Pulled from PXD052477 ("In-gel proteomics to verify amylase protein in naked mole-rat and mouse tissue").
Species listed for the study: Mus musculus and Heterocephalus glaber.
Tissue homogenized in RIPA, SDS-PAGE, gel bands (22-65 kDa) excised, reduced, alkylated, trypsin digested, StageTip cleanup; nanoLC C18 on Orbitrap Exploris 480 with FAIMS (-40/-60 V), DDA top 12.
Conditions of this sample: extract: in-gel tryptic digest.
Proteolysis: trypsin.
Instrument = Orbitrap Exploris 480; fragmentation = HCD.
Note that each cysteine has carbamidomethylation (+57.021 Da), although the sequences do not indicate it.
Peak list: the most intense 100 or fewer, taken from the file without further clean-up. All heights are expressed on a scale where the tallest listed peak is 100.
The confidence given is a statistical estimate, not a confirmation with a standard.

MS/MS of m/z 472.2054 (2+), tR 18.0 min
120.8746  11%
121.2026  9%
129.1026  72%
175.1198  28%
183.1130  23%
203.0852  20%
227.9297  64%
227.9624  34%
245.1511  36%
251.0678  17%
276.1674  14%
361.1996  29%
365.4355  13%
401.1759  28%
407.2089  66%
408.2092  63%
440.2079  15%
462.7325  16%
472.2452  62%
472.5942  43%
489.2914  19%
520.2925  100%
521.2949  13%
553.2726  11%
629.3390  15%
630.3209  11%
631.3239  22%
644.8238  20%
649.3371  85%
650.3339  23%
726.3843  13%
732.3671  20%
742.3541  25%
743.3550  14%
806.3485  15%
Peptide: M[+15.9949]M[+15.9949]EIMTR (confidence 50%) or M[+15.9949]M[+15.9949]ELMTR (confidence 50%)
Neutral mass: 942.396 Da
Ions assigned, taking the likeliest candidate: y1 = 175.1198; y2 = 276.1674; y3 = 407.2089; y4 = 520.2925; y5 = 649.3371; y5-H2O = 631.3239; prec-CH4SO^2 = 440.2079; y4 13C = 521.2949